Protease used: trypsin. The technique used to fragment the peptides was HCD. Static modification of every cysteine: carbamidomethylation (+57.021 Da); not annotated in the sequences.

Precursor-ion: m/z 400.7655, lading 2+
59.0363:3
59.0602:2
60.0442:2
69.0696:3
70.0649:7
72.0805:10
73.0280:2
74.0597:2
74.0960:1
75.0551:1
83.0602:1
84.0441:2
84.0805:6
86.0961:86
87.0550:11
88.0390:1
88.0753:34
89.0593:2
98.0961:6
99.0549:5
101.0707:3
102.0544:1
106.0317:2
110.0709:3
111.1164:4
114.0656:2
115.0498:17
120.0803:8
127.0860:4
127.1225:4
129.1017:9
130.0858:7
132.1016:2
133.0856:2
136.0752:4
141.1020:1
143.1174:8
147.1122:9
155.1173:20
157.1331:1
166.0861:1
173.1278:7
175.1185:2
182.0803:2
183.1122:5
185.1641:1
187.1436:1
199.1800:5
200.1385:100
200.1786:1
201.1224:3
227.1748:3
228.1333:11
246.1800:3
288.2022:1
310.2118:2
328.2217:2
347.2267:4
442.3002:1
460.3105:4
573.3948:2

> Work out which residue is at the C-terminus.
The residue is lysine (K).

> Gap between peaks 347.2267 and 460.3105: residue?
Between the peaks lies a gap of 113.0838, matching leucine or isoleucine (L/I), for which the residue mass is 113.0841.

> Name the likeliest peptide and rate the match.
VAGILTVK (85%)

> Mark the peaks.
m/z 147.1122: y1 +K
m/z 246.1800: y2 +V
m/z 347.2267: y3 +T
m/z 460.3105: y4 +L
m/z 573.3948: y5 +I
m/z 228.1333: b3 +VAG
m/z 129.1017: y1-H2O
m/z 130.0858: y1-NH3
m/z 442.3002: y4-H2O
m/z 143.1174: a2
m/z 200.1385: a3
m/z 173.1278: int(TV-CO)
m/z 183.1122: int(TV-H2O)
m/z 199.1800: int(IL-CO)
m/z 201.1224: int(TV)
m/z 227.1748: int(IL)
m/z 310.2118: int(ILT-H2O)
m/z 328.2217: int(ILT)
m/z 72.0805: immonium V
m/z 74.0597: immonium T
m/z 84.0805: immonium K-NH3
m/z 86.0961: immonium L/I

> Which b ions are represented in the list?
b3.

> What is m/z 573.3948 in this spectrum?
The signal at m/z 573.3948 corresponds to y5, namely the last 5 residues (ILTVK), charge 1+.

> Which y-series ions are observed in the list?
y1, y2, y3, y4 and y5.